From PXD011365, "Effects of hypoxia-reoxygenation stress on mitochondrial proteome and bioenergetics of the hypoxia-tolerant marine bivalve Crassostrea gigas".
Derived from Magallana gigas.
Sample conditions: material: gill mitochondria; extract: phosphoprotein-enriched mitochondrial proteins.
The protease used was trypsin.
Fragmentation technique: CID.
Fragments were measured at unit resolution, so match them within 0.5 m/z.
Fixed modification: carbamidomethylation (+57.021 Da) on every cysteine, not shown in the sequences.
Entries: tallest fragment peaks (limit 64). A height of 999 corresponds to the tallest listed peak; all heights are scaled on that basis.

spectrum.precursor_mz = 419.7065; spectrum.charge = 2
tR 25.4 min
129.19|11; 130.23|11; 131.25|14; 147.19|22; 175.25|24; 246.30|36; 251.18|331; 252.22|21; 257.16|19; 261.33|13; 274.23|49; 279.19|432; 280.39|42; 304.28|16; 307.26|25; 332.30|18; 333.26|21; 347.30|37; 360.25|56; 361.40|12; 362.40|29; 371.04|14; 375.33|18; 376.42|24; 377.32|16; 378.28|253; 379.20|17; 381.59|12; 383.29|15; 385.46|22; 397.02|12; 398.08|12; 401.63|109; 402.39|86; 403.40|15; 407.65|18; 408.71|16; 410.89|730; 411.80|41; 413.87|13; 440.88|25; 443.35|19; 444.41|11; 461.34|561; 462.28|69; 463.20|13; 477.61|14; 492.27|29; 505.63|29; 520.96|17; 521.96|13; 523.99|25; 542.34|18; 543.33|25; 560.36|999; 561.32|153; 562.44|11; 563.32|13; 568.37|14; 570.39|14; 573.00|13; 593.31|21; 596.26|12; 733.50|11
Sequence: DYVNTAR [0.99]
Modified residues: none
Chemical formula: C35H55N11O13
Intensity explained: 79%
Cleavages seen: 6 of 6
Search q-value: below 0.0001
Annotated peaks: y1 = 175.25; y2 = 246.30; y3 = 347.30; y4 = 461.34; y5 = 560.36; y6²⁺ = 362.40; b2 = 279.19; b3 = 378.28; b4 = 492.27; b5 = 593.31; y5-NH3 = 543.33; b3-H2O = 360.25; a2 = 251.18; p-H2O²⁺ = 410.89; b3-H2O 13C = 361.40; b3 13C = 379.20; y4 13C = 462.28; y5 13C = 561.32